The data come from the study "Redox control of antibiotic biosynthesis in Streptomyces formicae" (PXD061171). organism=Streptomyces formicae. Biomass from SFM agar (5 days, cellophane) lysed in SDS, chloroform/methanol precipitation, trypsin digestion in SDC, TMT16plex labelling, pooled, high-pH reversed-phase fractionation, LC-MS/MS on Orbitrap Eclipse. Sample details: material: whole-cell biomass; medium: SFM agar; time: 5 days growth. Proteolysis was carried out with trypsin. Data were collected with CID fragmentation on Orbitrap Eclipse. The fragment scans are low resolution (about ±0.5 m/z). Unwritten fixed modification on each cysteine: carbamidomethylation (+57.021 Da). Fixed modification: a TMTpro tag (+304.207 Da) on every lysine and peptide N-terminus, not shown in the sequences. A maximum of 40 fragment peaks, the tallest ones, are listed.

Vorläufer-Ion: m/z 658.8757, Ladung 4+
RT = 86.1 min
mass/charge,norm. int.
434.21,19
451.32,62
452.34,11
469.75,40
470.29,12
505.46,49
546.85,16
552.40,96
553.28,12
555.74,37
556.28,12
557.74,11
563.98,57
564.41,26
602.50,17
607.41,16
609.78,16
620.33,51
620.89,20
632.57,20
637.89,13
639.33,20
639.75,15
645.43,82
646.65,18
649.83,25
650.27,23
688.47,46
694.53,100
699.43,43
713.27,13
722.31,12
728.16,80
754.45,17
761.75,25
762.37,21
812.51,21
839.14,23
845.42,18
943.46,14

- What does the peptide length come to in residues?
  The peptide has 16 residues.

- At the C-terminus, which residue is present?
  K, lysine.

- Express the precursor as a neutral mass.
  With 1.00728 as the proton mass, (m/z − 1.00728) × 4 = 2631.474 Da.

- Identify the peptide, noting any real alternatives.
  #1 TYGAGLAATFKDEFTK	99%

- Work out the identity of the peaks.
  - 434.21: y1-NH3+ or b6++
- 451.32: y1+
- 452.34: y1+ iso1
- 505.46: b8++
- 552.40: y2+
- 553.28: y2+ iso1
- 555.74: b9++
- 620.33: b10-H2O++
- 688.47: y6++
- 699.43: y3+
- 754.45: b5+
- 812.51: y8++
- 845.42: b11++
- 943.46: y5+

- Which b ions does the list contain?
  b5, b8, b9 and b11.